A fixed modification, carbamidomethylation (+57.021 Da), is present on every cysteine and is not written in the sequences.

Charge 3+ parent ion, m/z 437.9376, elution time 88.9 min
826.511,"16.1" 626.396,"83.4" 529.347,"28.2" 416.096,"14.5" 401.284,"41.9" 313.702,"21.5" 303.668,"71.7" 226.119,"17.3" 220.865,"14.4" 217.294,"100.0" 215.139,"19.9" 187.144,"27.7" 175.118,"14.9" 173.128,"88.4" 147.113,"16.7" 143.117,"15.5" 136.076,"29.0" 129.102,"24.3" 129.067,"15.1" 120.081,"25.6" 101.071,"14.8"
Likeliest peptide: TVTLASLPQIIR, probable, 90%
Modifications: none
Formula: C59H106N16O17
Monoisotopic mass: 1310.7922 Da
Intensity explained: 53%
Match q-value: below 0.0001
Neutral mass: 1310.791 Da
Residues the ladder does not order: T1-A5, S6-L7
Interpreted peaks:
ion	m/z
y1	175.12
y3	401.28
y4	529.35
y5	626.40
y5++	313.70
y7	826.51
a2	173.13
int(TL-CO)	187.14
int(TL)	215.14
int(PQ)	226.12
imm Q	101.07

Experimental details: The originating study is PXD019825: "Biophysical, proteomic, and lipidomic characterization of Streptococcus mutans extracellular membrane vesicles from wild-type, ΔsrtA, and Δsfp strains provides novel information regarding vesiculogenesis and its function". The sample analysed here came from Streptococcus mutans serotype C. Sample conditions: material: cytoplasmic membrane; medium: Terleckyj defined medium; genotype: wild type. The sample was digested using trypsin. The instrument was Q Exactive HF.